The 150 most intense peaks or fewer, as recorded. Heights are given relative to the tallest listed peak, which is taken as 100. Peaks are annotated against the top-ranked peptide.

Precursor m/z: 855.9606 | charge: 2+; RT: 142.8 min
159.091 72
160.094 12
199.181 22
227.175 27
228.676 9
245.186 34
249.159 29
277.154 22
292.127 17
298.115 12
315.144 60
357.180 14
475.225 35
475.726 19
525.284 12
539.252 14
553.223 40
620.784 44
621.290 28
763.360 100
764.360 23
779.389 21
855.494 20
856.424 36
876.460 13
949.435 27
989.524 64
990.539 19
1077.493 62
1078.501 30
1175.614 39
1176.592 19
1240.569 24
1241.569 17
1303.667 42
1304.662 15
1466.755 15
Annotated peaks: y2 at 245.19; b2 at 227.18; b7 at 779.39; b8 at 876.46; b9 at 989.52; b10 at 1175.61; b11 at 1303.67; b12 at 1466.76; a2 at 199.18; internal-PLWQ at 525.28; internal-PPEDN at 553.22; imm(W) at 159.09; imm(W)+i at 160.09; b11+i at 1304.66
Rank 1: LLPPEDNPLWQYLL (secure, 99%)
Modified residues: none | Monoisotopic mass: 1709.9029 Da | Error: +2.2 ppm | Share of listed intensity explained: 39% | Protein match: Catechol O-methyltransferase domain-containing protein 1 (Comtd1, G3GWR3) | Residues: 46-59

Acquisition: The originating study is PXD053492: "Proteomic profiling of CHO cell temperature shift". The sample was prepared from Cricetulus griseus. Recorded for this sample: strain: CHO-K1 (monoclonal antibody producing); material: cells; medium: SFM-II; treatment: temperature shift to 31 °C. Protease used: trypsin. Acquisition details: instrument Orbitrap Eclipse, fragmentation HCD.